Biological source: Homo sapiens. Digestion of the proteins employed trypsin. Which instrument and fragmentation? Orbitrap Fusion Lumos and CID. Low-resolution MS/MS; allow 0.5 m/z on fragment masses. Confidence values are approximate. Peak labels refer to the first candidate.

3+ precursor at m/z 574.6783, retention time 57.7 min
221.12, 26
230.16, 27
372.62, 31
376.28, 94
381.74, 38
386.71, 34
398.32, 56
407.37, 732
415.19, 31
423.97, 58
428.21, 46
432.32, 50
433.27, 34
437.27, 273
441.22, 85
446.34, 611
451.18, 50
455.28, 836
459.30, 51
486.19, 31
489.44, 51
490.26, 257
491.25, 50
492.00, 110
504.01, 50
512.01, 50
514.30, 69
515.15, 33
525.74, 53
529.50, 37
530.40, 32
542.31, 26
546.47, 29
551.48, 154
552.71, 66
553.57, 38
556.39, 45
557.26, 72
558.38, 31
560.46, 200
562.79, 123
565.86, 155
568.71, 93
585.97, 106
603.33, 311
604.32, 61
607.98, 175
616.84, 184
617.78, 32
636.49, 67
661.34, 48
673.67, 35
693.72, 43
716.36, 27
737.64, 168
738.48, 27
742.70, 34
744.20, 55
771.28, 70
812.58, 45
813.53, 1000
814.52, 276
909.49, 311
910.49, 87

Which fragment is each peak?
376.28: y1; 490.26: y2; 603.33: y3; 813.53: y5; 407.37: y5++; 585.97: y6++; 636.49: y7++; 737.64: y9++; 492.00: y9+++; 451.18: b4; 909.49: b6; 455.28: b6++; 560.46: b8++; 616.84: b9++; 446.34: b6-H2O++; 551.48: b8-H2O++; 607.98: b9-H2O++; 221.12: a2; 568.71: parent-H2O+++; 491.25: y2 M+1; 604.32: y3 M+1; 814.52: y5 M+1; 910.49: b6 M+1

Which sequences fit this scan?
FTSDTK(tmt)PIINK(tmt) [99%]

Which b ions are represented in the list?
b4, b6, b8 and b9.